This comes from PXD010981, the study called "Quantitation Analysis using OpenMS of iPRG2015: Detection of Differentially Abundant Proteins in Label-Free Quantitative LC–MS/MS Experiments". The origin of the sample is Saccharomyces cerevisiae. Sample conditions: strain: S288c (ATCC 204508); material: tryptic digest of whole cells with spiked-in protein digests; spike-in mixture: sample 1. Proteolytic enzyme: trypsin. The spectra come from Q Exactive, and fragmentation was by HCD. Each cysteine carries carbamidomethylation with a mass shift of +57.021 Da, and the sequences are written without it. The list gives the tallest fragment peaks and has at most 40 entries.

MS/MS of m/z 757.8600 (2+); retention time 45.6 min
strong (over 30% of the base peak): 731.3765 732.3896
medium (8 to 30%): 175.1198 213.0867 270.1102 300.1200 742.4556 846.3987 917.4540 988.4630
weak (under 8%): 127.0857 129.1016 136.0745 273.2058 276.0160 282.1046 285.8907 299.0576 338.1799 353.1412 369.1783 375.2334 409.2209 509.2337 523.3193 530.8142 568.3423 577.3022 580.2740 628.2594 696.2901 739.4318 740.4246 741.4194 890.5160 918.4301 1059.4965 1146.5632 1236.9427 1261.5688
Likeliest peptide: VGPDSAAADPGPAAYR
Reliability: very high
Also possible: -
Modifications: none
Monoisotopic mass: 1513.7161 Da
Intensity explained: 60%
Protein match: 5-oxoprolinase (OXP1, P28273)
Taxon: Saccharomyces cerevisiae
Neutral mass: 1513.705 Da
Peak annotations:
a2 129.1016
Y immonium 136.0745
y1 175.1198
int PD 213.0867
int GPD 270.1102
int PDS 300.1200
y2 338.1799
b4 369.1783
y3 409.2209
b6-H2O 509.2337
y5 577.3022
b7-H2O 580.2740
y7 731.3765
y8 846.3987
y9 917.4540
y12 1146.5632
y13 1261.5688